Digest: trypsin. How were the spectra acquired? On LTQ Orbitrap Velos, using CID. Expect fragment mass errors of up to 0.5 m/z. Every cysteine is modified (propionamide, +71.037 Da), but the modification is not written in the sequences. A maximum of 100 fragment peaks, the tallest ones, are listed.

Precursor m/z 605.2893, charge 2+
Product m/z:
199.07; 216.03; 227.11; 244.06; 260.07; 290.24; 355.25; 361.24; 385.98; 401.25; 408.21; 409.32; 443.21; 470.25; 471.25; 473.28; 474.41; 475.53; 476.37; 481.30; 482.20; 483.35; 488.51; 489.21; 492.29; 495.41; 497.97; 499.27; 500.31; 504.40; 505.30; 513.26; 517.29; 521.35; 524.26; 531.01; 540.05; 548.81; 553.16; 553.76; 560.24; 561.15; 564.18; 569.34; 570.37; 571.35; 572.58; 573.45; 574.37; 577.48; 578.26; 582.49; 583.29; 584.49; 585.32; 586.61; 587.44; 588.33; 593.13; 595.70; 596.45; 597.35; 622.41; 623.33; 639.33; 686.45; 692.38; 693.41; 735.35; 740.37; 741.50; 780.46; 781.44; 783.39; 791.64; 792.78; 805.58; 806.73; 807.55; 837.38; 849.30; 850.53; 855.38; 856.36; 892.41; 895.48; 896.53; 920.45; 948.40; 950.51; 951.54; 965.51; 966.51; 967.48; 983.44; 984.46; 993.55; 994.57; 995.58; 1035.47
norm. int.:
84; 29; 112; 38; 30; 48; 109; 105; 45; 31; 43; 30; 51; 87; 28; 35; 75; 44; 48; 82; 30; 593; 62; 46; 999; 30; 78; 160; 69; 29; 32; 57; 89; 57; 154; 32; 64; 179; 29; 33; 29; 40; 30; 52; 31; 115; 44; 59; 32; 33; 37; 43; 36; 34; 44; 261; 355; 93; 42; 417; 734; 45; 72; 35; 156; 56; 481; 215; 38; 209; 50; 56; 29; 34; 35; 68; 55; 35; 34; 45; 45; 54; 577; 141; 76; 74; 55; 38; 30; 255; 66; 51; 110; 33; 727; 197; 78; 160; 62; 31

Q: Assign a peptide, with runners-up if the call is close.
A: LLQDTDYADR [0.99]

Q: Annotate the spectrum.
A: 290.24 y2, 361.24 y3, 524.26 y4, 639.33 y5, 740.37 y6, 855.38 y7, 983.44 y8, 492.29 y8++, 548.81 y9++, 227.11 b2, 355.25 b3, 470.25 b4, 571.35 b5, 686.45 b6, 920.45 b8, 1035.47 b9, 837.38 y7-H2O, 965.51 y8-H2O, 966.51 y8-NH3, 483.35 y8-H2O++, 199.07 a2, 596.45 p-H2O++, 471.25 b4 M+1, 741.50 y6 M+1, 856.36 y7 M+1, 967.48 y8-NH3 M+1, 984.46 y8 M+1

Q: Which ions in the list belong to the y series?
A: y2, y3, y4, y5, y6, y7, y8 and y9.

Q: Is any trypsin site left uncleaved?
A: Missed cleavages: none.

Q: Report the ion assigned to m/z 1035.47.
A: Ion b9 is the peak at m/z 1035.47: the first 9 residues (LLQDTDYAD), charge 1+.